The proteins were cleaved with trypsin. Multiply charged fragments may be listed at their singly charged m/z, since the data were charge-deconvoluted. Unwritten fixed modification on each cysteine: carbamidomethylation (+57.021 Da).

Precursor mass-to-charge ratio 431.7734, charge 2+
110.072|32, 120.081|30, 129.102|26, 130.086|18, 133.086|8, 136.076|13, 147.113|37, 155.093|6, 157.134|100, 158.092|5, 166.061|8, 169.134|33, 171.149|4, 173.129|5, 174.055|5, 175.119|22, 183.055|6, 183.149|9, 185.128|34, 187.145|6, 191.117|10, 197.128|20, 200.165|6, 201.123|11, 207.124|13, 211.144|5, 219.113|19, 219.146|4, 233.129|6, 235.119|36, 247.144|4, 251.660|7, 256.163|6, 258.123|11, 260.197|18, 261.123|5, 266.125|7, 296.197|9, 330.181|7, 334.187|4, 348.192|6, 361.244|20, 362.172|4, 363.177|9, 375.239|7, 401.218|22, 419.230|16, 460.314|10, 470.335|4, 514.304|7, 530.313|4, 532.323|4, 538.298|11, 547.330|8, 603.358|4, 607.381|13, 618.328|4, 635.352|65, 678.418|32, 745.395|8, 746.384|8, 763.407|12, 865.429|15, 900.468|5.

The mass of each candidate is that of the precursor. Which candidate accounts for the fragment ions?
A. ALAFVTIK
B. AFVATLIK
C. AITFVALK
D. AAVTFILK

Pick A, ALAFVTIK. Totals of matched b and y ions: 8 for A, 4 for B, 6 for C and 3 for D.

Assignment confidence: 0.99
Annotated peaks: [(120.081, "F immonium"), (129.102, "y1-H2O"), (130.086, "y1-NH3"), (147.113, "y1"), (157.134, "a2"), (185.128, "b2"), (256.163, "b3"), (260.197, "y2"), (330.181, "int FVT-H2O"), (348.192, "int FVT"), (361.244, "y3"), (419.230, "int AFVT"), (460.314, "y4"), (607.381, "y5"), (678.418, "y6")]